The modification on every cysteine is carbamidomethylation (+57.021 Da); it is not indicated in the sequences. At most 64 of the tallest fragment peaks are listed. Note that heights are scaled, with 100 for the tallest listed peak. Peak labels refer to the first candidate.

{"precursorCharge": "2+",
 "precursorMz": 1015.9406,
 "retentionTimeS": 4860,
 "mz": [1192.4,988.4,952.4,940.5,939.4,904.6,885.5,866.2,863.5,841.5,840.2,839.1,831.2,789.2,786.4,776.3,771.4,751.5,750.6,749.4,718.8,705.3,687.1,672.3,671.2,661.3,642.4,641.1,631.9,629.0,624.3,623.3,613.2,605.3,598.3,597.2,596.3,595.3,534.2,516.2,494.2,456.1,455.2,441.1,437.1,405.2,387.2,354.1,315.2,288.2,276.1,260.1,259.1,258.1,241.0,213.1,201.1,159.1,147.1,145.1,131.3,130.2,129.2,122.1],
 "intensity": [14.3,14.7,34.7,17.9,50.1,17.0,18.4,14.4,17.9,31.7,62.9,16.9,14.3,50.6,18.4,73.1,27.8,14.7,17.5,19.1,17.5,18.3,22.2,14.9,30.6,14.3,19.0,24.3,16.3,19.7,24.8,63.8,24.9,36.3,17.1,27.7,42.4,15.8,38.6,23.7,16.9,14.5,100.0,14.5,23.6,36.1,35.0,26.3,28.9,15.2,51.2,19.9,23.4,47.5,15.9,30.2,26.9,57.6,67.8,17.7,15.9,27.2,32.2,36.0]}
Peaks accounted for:
147.1	y1
276.1	y2
405.2	y3
534.2	y4
605.3	y5
776.3	y7
939.4	y8
596.3	y10²⁺
631.9	y11²⁺
789.2	y13²⁺
354.1	b3
455.2	b4
749.4	b13²⁺
258.1	y2-H2O
387.2	y3-H2O
516.2	y4-H2O
623.3	b5-H2O
159.1	imm. W
456.1	b4 isotope
940.5	y8 isotope
Sequence: [Gln->pyro-Glu]-QLETWQAHDYGNAEEEK, probability 0.99
PTMs: cyclisation to pyroglutamate on the N-terminus
Elemental formula: C88H123N23O33
Calculated monoisotopic mass: 2029.8654 Da
Precursor error: +0.6 ppm
Explained intensity: 47%
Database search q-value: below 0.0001
Taxon: Mus musculus

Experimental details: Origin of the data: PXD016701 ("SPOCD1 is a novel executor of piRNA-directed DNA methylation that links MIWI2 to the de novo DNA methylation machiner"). In terms of species, the sample is from Mus musculus. Experimental condition: material: foetal testis; time: embryonic day 16.5; genotype: wild type; treatment: benzonase; extract: anti-HA immunoprecipitation. Cleavage enzyme: trypsin. Spectra were recorded on Orbitrap Fusion Lumos using HCD fragmentation. MS2 resolution: low (0.5 m/z tolerance).